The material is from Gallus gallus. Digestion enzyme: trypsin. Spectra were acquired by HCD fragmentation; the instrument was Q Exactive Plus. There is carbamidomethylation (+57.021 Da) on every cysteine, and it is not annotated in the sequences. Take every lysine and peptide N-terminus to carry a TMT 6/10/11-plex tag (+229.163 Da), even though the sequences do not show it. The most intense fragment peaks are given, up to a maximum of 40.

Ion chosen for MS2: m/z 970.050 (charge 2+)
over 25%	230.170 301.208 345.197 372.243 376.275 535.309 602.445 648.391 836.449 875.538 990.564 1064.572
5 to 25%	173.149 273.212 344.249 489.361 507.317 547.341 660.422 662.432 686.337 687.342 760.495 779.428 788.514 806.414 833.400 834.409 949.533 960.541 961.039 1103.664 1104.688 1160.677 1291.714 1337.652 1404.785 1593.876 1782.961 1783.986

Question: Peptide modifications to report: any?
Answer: Yes, modified as follows: deamidation on N8.

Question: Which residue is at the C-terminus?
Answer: Lysine, written K.

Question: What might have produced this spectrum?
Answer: AAYLMGLN(deam)SADLLK
Reliability: 99%

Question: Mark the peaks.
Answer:
- tag ion, 230.170
- a1, 273.212
- b1, 301.208
- a2, 344.249
- b2, 372.243
- y1, 376.275
- y2, 489.361
- a3, 507.317
- b3, 535.309
- y3, 602.445
- b4, 648.391
- b5, 779.428
- y5, 788.514
- b6, 836.449
- y6, 875.538
- b7, 949.533
- precursor-H2O 2+, 961.039
- y7, 990.564
- b8, 1064.572
- y8, 1103.664
- y9, 1160.677
- y10, 1291.714
- b11, 1337.652
- y11, 1404.785

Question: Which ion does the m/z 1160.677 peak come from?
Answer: m/z 1160.677 = y9; the last 9 residues (GLNSADLLK), charge 1+.

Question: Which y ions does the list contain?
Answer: y1, y2, y3, y5, y6, y7, y8, y9, y10 and y11.